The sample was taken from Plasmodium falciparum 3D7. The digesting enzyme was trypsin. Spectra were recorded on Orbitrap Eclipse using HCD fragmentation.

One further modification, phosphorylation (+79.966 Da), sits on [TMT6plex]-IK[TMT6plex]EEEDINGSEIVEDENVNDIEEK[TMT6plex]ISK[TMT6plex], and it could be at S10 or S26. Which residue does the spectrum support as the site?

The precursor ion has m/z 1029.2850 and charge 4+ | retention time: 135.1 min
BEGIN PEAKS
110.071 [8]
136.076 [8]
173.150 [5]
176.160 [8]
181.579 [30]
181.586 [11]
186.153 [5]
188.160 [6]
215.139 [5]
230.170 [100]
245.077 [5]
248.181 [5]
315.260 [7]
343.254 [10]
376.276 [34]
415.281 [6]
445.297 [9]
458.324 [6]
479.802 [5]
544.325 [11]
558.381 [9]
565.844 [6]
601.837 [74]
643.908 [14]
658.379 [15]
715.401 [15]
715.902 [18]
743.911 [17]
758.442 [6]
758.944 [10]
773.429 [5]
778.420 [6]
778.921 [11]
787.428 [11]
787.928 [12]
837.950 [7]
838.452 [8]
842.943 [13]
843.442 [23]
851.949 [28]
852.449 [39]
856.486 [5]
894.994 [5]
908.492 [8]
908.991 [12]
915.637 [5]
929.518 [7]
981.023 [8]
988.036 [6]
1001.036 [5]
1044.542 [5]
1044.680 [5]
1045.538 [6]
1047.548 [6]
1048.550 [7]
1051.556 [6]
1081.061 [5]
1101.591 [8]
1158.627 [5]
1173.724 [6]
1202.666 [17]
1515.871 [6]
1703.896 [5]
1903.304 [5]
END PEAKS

S26, not S10, is consistent with b10++ at 787.428, b11++ at 851.949 and b12++ at 908.492. Modification site S26, peptide [TMT6plex]-IK[TMT6plex]EEEDINGSEIVEDENVNDIEEK[TMT6plex]IS[Phospho]K[TMT6plex].

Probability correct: 99%
Explained peaks: [(376.276, "y1+"), (343.254, "b1+"), (415.281, "b3++"), (479.802, "b4++"), (544.325, "b5++"), (1202.666, "b6+"), (601.837, "b6++"), (658.379, "b7++"), (715.401, "b8++"), (743.911, "b9++"), (787.428, "b10++"), (851.949, "b11++"), (908.492, "b12++"), (445.297, "y2-H3PO4+"), (558.381, "y3-H3PO4+"), (915.637, "y4-H3PO4+"), (458.324, "y4-H3PO4++"), (1044.680, "y5-H3PO4+"), (1173.724, "y6-H3PO4+"), (643.908, "y7-H3PO4++"), (1515.871, "y9-H3PO4+"), (758.442, "y9-H3PO4++"), (929.518, "y12-H3PO4++"), (1051.556, "y14-H3PO4++"), (778.420, "b10-H2O++"), (778.921, "b10-NH3++"), (842.943, "b11-H2O++"), (843.442, "b11-NH3++"), (315.260, "a1+"), (245.077, "int. ED"), (230.170, "tag ion"), (715.902, "b8++ 13C"), (758.944, "y9-H3PO4++ 13C"), (787.928, "b10++ 13C"), (852.449, "b11++ 13C"), (908.991, "b12++ 13C")]